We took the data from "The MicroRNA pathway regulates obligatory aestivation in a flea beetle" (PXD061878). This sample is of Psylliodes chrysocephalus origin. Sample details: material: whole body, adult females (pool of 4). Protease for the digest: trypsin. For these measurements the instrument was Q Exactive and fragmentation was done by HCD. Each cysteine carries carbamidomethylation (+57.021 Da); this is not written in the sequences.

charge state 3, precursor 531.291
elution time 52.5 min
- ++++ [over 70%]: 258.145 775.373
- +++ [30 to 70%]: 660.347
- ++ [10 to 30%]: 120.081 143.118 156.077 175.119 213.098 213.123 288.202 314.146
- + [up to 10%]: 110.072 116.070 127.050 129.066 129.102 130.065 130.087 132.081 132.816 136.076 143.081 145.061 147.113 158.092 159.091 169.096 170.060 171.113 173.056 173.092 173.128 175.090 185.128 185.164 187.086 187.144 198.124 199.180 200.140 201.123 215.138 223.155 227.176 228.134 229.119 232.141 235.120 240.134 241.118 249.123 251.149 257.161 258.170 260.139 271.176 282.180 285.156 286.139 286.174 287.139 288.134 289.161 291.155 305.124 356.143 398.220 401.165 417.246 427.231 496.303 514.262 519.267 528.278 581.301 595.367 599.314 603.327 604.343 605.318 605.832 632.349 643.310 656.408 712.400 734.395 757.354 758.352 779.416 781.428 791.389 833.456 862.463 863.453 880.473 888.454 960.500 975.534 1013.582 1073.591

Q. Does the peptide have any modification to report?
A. No reportable modification.

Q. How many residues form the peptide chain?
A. 15 residues.

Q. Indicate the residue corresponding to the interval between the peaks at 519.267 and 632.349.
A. Measured gap 113.082 versus residue mass 113.084: a match to leucine or isoleucine (L/I).

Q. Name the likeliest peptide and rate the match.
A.
* AVNPHLFTIATLTGH (prob. 0.99)

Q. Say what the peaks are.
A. 143.118 = a(2)+; 156.077 = y(1)+; 120.081 = immonium F; 314.146 = y(3)+; 213.098 = y(2)+; 171.113 = b(2)+; 599.314 = y(6)+; 528.278 = y(5)+; 110.072 = immonium H; 260.139 = b(5)++; 427.231 = y(4)+; 880.473 = b(8)+; 605.832 = y(11)++; 862.463 = b(8)-H2O+; 779.416 = b(7)+; 632.349 = b(6)+; 581.301 = y(6)-H2O+; 257.161 = a(3)+; 712.400 = y(7)+; 291.155 = y(6)-H2O++; 1073.591 = y(10)+; 398.220 = y(8)-H2O++; 286.174 = internal TIA; 285.156 = b(3)+; 519.267 = b(5)+; 975.534 = b(9)-H2O+

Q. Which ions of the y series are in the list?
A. y1, y2, y3, y4, y5, y6, y7, y10 and y11.

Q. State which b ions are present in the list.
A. b2, b3, b5, b6, b7 and b8.

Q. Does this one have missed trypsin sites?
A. Zero missed sites.

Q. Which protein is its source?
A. Cytosol aminopeptidase domain-containing protein (PSYICH_LOCUS10985, A0A9P0D4G5), residues 438 to 452.